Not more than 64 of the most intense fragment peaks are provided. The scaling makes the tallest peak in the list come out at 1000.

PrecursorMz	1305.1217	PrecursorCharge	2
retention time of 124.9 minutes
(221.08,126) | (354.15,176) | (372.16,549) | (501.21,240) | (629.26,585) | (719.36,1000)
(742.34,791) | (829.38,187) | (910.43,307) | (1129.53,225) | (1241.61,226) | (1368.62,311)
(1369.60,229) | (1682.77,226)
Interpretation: AYHEQLSVAEITNAAFEPASMMAK (strong)
Matched intensity: 65%; Backbone bonds with an ion: 6 of 23; Residues the ladder does not order: A1-H3, V8-I11, T12-K24
Fragment annotation: 742.34 b6; 629.26 b5; 372.16 b3; 1368.62 y13; 910.43 b8-H2O; 501.21 b4; 1241.61 b11; 829.38 b7; 354.15 b3-H2O

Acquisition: Digestion was done with trypsin. Mass spectrometer: Q Exactive.